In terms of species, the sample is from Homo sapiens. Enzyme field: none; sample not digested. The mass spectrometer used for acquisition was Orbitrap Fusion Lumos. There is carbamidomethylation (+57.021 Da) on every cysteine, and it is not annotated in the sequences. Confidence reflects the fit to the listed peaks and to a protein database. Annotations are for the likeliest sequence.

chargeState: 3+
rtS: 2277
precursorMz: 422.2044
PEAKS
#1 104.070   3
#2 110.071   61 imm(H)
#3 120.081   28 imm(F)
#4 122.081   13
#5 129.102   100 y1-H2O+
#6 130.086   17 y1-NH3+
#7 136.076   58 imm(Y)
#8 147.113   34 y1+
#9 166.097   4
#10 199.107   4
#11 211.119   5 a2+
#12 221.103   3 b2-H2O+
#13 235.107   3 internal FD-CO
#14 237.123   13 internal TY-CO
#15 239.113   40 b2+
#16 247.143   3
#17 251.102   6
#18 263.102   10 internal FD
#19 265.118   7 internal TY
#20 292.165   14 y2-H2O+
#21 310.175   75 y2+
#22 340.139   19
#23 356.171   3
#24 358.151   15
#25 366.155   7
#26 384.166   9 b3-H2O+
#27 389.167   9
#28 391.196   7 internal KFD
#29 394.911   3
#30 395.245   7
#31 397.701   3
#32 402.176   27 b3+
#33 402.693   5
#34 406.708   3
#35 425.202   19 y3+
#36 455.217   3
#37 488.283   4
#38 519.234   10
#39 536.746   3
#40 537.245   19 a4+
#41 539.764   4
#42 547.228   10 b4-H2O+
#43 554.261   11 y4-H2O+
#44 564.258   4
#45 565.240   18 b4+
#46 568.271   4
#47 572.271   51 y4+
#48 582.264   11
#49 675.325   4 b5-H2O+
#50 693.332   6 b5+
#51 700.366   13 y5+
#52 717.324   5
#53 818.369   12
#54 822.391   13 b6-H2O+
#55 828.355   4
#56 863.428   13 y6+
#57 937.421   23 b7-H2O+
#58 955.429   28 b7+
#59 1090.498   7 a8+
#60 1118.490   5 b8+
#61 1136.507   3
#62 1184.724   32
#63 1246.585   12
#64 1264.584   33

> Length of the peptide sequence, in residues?
The peptide is 9 residues long.

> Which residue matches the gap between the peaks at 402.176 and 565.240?
A difference of 163.064 is observed; it matches tyrosine (Y), residue mass 163.063.

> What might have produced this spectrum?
{"HTYYKFDYK": "99%"}

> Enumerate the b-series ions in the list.
b2, b3, b4, b5, b7 and b8.

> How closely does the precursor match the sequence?
With a calculated m/z of 422.2048, the error comes to -0.8 ppm.

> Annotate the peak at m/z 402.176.
m/z 402.176 is assigned as b3+, that is, the first 3 residues (HTY), charge 1+.